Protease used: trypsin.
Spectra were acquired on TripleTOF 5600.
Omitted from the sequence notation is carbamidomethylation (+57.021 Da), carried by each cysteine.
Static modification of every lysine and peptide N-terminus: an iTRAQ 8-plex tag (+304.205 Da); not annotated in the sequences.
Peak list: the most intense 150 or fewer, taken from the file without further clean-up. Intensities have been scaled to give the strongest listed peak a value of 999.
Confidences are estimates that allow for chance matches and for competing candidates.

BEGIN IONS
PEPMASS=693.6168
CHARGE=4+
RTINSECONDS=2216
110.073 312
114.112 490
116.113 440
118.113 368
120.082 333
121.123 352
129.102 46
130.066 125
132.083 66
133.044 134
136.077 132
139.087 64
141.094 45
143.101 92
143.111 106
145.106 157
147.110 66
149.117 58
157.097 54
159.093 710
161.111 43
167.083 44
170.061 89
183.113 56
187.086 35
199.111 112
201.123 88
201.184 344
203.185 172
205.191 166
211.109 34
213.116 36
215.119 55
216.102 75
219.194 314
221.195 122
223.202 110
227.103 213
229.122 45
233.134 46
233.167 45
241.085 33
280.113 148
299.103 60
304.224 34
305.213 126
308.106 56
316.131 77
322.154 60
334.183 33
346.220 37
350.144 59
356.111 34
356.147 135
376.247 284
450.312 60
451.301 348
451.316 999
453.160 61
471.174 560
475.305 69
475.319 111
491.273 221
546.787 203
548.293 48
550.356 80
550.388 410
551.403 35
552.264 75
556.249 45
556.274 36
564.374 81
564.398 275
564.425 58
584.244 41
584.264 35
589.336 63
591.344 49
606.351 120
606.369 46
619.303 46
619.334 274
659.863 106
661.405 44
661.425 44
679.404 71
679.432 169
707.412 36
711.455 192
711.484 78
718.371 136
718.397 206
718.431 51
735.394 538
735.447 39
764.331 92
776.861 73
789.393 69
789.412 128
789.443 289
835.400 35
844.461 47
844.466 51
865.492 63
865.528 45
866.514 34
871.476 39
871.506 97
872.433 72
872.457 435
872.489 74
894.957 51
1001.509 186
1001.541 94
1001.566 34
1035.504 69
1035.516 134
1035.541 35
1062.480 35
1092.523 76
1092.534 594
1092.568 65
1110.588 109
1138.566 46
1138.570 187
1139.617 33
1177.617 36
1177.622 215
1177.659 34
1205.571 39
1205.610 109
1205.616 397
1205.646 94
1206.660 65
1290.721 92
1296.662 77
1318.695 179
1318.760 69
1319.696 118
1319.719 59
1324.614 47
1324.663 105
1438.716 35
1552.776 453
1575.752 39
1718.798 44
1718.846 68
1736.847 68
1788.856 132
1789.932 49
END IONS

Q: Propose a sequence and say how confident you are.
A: ADGAVAPDHWLDPSAVWEVK - 0.99

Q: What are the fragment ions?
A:
y(1)+ 451.316
immonium W 159.093
tag reporter 114.112
b(12)+ 1552.776
tag reporter 116.113
y(2)+ 550.388
tag reporter 118.113
tag reporter 121.123
immonium H 110.073
b(6)+ 789.443
b(1)+ 376.247
b(4)+ 619.334
b(2)+ 491.273
b(5)+ 718.397
b(9)+ 1138.570
b(8)+ 1001.509
y(3)+ 679.432
y(16)+++ 718.371
intact tag 305.213
b(10)+ 1324.663
internal PDHWLD 764.331
a(10)+ 1296.662
b(14)+ 1736.847
b(14)-H2O+ 1718.846
y(4)+ 865.492
internal PDH 350.144
b(3)+ 548.293
y(3)-H2O+ 661.405